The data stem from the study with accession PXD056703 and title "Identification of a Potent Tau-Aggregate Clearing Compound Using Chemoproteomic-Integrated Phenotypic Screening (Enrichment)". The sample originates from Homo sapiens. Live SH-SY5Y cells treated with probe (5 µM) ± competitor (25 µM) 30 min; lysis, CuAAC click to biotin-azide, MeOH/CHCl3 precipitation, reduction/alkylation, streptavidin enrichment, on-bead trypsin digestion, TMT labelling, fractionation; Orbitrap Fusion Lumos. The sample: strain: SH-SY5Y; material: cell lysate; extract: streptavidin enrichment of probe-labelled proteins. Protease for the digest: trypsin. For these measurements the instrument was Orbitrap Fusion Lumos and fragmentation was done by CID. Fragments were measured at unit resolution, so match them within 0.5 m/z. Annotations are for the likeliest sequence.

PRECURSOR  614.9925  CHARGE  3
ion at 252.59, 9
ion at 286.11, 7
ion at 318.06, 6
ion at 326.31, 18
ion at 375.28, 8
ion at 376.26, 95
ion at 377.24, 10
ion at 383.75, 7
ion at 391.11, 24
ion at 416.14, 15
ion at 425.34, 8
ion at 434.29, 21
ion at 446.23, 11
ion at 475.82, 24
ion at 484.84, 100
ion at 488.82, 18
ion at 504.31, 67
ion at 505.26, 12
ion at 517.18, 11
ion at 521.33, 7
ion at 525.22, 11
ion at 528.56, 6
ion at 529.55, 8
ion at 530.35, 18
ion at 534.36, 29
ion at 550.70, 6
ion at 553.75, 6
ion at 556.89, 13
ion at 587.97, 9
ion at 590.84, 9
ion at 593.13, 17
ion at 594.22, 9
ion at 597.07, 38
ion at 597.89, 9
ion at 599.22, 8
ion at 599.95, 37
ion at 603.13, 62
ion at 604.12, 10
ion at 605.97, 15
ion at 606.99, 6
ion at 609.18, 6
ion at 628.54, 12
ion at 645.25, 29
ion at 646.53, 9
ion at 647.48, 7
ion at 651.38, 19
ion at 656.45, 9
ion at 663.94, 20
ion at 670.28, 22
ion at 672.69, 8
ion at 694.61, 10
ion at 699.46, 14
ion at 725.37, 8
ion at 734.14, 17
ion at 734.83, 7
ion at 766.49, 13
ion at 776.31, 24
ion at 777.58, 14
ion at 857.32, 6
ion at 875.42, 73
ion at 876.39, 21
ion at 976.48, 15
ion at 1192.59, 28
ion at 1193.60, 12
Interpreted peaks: y_1 376.26; y_2 504.31; y_3 651.38; y_3++ 326.31; y_4 766.49; y_4++ 383.75; y_5++ 434.29; y_6++ 484.84; y_7++ 534.36; y_8++ 599.95; y_9++ 663.94; y_10++ 699.46; b_3 318.06; b_4 446.23; b_5 517.18; b_6 645.25; b_7 776.31; b_8 875.42; b_9 976.48; b_9++ 488.82; b_11 1192.59; b_11++ 597.07; b_12++ 670.28; b_13++ 734.83; y_8-H2O++ 590.84; b_8-H2O 857.32; b_10-H2O++ 530.35; b_11-H2O++ 587.97; b_13-H2O++ 725.37; precursor-H2O+++ 609.18; y_1 isotope 377.24; y_2 isotope 505.26; b_8 isotope 876.39; b_11 isotope 1193.60
Rank 1: FGIQAQMVTTDFQK(tmt) 99%
Calculated monoisotopic mass: 1841.9549 Da
Error: +0.4 ppm
Bonds covered: 11 of 13
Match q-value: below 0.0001
Source protein: Proteasome subunit beta type-3 (PSMB3, P49720)
Organism: Homo sapiens